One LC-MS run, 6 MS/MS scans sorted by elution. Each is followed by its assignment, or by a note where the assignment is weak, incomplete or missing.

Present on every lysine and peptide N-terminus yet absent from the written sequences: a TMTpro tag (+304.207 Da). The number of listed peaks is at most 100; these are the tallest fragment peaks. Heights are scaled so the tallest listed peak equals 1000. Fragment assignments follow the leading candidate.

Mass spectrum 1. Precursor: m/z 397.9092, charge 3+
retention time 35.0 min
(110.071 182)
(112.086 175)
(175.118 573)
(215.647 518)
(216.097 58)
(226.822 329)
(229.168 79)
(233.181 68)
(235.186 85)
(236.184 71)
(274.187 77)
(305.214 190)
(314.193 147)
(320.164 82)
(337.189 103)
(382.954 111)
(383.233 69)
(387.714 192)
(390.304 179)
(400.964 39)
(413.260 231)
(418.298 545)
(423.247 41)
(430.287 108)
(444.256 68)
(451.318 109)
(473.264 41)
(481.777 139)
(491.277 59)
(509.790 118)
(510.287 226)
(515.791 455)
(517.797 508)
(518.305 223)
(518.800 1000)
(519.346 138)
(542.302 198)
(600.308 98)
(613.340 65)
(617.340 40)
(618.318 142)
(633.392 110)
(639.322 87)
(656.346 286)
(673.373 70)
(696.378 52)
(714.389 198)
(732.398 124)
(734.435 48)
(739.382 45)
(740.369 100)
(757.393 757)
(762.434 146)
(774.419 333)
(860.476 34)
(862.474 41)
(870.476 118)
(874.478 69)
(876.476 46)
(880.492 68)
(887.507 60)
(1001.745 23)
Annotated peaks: 175.118 = y1 +R, 430.287 = y3 +VR, 215.647 = y3^2, 673.373 = y5 +NE, 337.189 = y5^2, 774.419 = y6 +T, 387.714 = y6^2, 418.298 = b1 +I, 519.346 = b2 +T, 633.392 = b3 +N, 762.434 = b4 +E, 314.193 = y2-NH3, 413.260 = y3-NH3, 542.302 = y4-NH3, 656.346 = y5-NH3, 757.393 = y6-NH3, 390.304 = a1, 734.435 = a4, 216.097 = TN internal, 112.086 = imm. R-NH3, 305.214 = cleaved tag
Assignment: ITNEVRR
Estimated probability: 70%

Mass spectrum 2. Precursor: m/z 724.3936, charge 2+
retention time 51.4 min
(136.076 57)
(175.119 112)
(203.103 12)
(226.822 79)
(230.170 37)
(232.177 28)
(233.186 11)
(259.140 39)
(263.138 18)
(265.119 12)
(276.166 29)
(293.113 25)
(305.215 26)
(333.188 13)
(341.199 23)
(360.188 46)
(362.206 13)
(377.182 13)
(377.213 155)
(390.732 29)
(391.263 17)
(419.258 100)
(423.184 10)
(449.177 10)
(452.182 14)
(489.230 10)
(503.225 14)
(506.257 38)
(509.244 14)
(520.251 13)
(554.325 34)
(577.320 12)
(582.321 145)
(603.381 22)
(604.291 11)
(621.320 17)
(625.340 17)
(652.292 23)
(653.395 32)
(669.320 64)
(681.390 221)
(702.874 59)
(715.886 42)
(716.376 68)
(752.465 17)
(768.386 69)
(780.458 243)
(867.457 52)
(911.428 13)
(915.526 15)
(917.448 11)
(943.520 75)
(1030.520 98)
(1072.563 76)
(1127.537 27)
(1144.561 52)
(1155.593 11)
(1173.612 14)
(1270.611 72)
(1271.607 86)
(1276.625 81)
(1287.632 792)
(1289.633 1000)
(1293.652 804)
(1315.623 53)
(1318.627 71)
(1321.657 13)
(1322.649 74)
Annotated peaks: 175.119 = y1 +R, 276.166 = y2 +T, 377.213 = y3 +T, 419.258 = b1 +N, 582.321 = b2 +Y, 681.390 = b3 +V, 780.458 = b4 +V, 943.520 = b5 +Y, 259.140 = y2-NH3, 360.188 = y3-NH3, 1155.593 = b7-NH3, 391.263 = a1, 554.325 = a2, 653.395 = a3, 752.465 = a4, 915.526 = a5, 715.886 = prec-NH3^2, 362.206 = YVV internal, 136.076 = imm. Y, 305.215 = cleaved tag
Assignment: NYVVYQTTR
Estimated probability: 95%

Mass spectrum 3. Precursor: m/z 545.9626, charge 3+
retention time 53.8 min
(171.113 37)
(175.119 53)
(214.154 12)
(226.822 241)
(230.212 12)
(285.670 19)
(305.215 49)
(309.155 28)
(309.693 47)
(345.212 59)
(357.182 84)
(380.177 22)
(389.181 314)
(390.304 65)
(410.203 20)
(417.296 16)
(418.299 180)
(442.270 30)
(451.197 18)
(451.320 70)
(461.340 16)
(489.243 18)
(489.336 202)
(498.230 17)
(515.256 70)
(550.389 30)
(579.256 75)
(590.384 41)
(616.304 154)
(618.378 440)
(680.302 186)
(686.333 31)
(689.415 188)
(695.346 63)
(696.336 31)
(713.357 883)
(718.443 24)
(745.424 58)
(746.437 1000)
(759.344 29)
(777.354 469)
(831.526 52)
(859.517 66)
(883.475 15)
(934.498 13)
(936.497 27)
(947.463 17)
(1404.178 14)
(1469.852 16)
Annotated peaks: 175.119 = y1 +R, 451.197 = y3 +M(ox)E, 579.256 = y4 +Q, 680.302 = y5 +T, 777.354 = y6 +P, 389.181 = y6^2, 947.463 = y8 +GI, 418.299 = b1 +L, 489.336 = b2 +A, 618.378 = b3 +E, 689.415 = b4 +A, 746.437 = b5 +G, 859.517 = b6 +I, 515.256 = y4-CH4SO, 616.304 = y5-CH4SO, 713.357 = y6-CH4SO, 759.344 = y6-H2O, 357.182 = y6-CH4SO^2, 380.177 = y6-H2O^2, 390.304 = a1, 461.340 = a2, 590.384 = a3, 718.443 = a5, 831.526 = a6, 171.113 = GI internal, 305.215 = cleaved tag
Assignment: LAEAGIPTQM(ox)ER
Estimated probability: 99%

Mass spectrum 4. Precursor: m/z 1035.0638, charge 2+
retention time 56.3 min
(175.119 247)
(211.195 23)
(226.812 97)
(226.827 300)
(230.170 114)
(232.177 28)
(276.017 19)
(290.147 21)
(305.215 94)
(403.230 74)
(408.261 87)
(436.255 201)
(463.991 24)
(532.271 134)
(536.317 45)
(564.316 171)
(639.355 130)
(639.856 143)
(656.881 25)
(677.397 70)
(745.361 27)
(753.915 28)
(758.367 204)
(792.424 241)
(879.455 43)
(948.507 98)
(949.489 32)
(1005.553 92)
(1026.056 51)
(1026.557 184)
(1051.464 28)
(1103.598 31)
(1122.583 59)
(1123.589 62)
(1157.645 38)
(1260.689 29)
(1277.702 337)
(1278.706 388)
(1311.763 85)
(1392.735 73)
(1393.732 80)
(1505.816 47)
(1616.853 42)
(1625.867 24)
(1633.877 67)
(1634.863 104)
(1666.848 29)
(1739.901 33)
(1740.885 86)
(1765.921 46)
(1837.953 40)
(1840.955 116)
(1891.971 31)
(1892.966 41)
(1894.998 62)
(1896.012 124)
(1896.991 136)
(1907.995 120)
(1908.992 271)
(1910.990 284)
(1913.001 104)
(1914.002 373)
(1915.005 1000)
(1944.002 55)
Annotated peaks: 175.119 = y1 +R, 290.147 = y2 +D, 403.230 = y3 +L, 532.271 = y4 +E, 758.367 = y6 +PE, 1277.702 = y8 +SK, 639.355 = y8^2, 1392.735 = y9 +D, 1505.816 = y10 +I, 1633.877 = y11 +Q, 436.255 = b1 +M, 564.316 = b2 +Q, 677.397 = b3 +I, 792.424 = b4 +D, 879.455 = b5 +S, 1311.763 = b6 +K, 1894.998 = b11, 1616.853 = y11-NH3, 408.261 = a1, 536.317 = a2, 1026.056 = prec-H2O^2, 1026.557 = prec-NH3^2, 305.215 = cleaved tag, 639.856 = y8^2 iso1, 1278.706 = y8 iso1, 1393.732 = y9 iso1, 1896.012 = b11 iso1
Assignment: MQIDSKPEELDR
Estimated probability: 99%

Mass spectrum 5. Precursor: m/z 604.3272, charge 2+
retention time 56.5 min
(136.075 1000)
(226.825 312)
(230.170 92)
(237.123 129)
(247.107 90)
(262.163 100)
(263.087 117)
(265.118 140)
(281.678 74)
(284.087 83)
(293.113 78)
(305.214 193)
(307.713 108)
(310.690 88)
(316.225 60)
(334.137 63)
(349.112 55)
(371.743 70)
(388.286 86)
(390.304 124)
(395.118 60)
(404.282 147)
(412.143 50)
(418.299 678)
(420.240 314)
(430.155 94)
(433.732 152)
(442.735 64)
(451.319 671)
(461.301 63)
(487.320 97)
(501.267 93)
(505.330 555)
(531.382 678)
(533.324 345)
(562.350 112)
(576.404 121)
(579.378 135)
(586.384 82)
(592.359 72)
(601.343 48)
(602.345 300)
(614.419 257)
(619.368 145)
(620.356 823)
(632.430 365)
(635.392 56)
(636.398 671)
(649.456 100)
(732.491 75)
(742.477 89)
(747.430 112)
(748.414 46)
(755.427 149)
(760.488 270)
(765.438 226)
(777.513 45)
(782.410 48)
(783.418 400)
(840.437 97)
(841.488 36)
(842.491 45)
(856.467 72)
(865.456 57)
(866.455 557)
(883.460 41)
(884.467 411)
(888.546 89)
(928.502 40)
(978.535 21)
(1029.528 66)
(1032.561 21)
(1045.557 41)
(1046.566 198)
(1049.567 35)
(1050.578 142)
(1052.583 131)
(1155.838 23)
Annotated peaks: 263.087 = y2 +DE, 418.299 = b1 +L, 531.382 = b2 +L, 632.430 = b3 +T, 760.488 = b4 +Q, 888.546 = b5 +Q, 430.155 = y4-H2O, 614.419 = b3-H2O, 742.477 = b4-H2O, 390.304 = a1, 732.491 = a4, 305.214 = cleaved tag
Assignment: LLTQQGDE
Estimated probability: 80%
Probably co-isolated: DLSYTYEGQK (3+), giving 451.319 = y1, 533.324 = b2, 579.378 = y2, 620.356 = b3, 636.398 = y3, 765.438 = y4, 783.418 = b4, 884.467 = b5, 928.502 = y5

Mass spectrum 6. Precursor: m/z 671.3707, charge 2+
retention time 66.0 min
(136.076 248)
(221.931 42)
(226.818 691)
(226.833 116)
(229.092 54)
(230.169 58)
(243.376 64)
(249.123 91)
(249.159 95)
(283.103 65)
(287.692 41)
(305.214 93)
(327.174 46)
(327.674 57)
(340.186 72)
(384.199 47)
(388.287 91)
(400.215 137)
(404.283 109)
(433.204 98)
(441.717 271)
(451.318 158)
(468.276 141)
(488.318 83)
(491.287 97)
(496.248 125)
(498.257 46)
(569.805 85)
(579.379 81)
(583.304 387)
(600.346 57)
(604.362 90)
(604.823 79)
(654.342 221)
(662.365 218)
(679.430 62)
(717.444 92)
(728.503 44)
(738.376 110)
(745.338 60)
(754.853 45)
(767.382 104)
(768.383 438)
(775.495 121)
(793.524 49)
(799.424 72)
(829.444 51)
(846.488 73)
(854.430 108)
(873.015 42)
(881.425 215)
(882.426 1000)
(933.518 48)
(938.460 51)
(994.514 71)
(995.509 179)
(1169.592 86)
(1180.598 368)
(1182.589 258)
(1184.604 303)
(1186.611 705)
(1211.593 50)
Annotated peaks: 496.248 = y4, 738.376 = y6 +LE, 938.460 = y8 +AE, 404.283 = b1 +V, 604.362 = b3 +AE, 717.444 = b4 +L, 846.488 = b5 +E, 933.518 = b6 +S, 662.365 = prec-H2O^2, 305.214 = cleaved tag
Assignment: VAELESFSR
Estimated probability: 65%

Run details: The protease used was trypsin. Mass spectrometer used: Orbitrap Fusion Lumos.